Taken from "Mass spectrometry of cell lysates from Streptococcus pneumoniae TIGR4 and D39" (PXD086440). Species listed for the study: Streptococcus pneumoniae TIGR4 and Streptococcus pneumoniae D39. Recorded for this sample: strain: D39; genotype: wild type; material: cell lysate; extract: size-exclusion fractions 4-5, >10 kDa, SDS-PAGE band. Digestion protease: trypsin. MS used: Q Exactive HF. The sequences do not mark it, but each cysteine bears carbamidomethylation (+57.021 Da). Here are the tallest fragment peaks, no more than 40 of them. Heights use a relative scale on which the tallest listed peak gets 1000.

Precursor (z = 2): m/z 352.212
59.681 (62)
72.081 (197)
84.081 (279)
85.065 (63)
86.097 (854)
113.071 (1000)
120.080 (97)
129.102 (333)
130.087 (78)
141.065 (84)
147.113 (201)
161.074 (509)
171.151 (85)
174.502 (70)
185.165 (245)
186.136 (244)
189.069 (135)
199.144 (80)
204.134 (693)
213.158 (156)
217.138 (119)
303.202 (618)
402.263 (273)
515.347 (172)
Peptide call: GMIVVGK
Confidence: 95%
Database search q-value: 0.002; Protein: Glutamyl-tRNA(Gln) amidotransferase subunit A (gatA, Q04M41); Location: 113-119
Assigned peaks: 147.113 -> y1, 204.134 -> y2, 303.202 -> y3, 189.069 -> b2, 129.102 -> y1-H2O, 130.087 -> y1-NH3, 161.074 -> a2, 171.151 -> internal VV-CO, 185.165 -> internal IV-CO, 199.144 -> internal VV, 213.158 -> internal IV, 72.081 -> V immonium, 84.081 -> K-NH3 immonium, 86.097 -> L/I immonium